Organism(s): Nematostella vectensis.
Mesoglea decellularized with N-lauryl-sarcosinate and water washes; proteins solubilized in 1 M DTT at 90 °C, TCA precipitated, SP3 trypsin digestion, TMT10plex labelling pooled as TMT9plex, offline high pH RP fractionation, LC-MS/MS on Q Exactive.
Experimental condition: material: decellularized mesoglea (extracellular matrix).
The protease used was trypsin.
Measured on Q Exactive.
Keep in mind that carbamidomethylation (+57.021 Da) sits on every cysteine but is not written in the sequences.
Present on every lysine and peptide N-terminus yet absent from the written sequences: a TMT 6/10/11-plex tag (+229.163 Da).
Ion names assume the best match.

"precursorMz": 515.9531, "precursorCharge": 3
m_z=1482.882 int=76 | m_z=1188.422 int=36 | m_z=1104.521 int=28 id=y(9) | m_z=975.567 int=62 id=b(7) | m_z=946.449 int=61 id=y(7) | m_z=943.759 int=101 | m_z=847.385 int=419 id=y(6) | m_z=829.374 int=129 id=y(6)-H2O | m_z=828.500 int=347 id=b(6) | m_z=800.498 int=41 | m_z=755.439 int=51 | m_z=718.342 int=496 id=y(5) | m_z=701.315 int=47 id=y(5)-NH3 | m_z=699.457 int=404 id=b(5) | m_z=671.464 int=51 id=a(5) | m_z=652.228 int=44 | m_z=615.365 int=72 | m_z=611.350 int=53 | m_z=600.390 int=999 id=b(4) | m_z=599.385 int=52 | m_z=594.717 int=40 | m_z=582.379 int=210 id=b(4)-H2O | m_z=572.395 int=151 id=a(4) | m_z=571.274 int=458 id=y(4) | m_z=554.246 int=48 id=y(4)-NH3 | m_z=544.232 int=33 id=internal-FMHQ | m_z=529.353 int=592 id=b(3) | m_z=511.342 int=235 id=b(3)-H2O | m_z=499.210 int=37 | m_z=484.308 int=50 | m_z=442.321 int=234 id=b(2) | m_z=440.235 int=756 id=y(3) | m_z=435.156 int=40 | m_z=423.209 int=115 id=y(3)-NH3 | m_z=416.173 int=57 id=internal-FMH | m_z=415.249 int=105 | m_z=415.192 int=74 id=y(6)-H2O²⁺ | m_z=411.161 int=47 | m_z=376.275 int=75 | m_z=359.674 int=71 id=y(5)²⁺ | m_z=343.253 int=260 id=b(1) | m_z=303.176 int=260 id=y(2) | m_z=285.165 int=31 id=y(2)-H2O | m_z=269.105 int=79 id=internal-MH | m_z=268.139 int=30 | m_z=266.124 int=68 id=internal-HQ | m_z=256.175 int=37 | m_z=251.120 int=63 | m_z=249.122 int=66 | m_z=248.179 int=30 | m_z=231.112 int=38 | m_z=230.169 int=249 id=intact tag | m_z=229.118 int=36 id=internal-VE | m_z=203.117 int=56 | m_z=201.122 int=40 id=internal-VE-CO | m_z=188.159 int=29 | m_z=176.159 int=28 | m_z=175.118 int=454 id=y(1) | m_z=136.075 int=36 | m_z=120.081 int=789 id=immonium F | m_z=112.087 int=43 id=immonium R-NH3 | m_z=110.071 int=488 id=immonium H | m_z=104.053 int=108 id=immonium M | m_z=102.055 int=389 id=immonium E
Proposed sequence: IVSAVEFMHQR - firm
Calculated mass: 1544.8336 Da | Error: +2.5 ppm | Intensity explained: 88% | Backbone bonds with an ion: 10 of 10 | Source protein: non-specific serine/threonine protein kinase (NEMVEDRAFT_v1g111564, A7SAZ2) | Position in protein: 496-506 | Species: Nematostella vectensis